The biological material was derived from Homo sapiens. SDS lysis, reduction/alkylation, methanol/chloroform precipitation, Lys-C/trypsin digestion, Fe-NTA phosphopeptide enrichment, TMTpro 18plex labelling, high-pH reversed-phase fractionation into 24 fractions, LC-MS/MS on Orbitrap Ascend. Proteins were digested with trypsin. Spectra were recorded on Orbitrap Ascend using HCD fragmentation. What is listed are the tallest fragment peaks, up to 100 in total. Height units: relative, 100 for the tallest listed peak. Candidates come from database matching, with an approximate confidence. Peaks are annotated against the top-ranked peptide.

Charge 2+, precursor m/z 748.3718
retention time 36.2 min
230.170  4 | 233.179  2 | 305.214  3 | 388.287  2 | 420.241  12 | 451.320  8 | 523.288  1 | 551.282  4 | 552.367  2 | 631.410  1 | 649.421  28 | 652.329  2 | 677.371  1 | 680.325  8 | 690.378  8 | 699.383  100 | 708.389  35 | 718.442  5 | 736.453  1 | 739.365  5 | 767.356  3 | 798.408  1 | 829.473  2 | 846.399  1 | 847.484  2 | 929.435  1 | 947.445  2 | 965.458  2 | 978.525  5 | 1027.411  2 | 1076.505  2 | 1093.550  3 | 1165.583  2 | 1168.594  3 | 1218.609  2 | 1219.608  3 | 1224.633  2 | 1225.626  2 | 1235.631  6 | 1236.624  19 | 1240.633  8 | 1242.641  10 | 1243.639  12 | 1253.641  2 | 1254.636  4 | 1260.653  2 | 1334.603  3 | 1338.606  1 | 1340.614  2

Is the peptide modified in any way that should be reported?
Yes, modified as follows: a TMTpro tag on the N-terminus, phosphorylation on S4 and a TMTpro tag on K7.

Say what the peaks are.
305.214 → tag ion
420.241 → b1
451.320 → y1
523.288 → a2
551.282 → b2
552.367 → y2
631.410 → y3-H2O
649.421 → y3
652.329 → a3
680.325 → b3
699.383 → prec-H3PO4²⁺
718.442 → y4-H3PO4
739.365 → prec-H2O²⁺
798.408 → y4-H2O
846.399 → b5-H3PO4
847.484 → y5-H3PO4
947.445 → b6-H3PO4
978.525 → y6-H3PO4
1027.411 → b6-H2O
1076.505 → y6

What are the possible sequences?
(tmtpro)-DMES(ph)PTK(tmtpro)
Conf.: almost certain

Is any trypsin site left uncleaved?
Missed cleavages: none.

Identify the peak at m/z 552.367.
m/z: 552.367 | Ion: y2 | Description: the last 2 residues (TK), charge 1+

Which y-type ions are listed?
y1, y2, y3 and y6.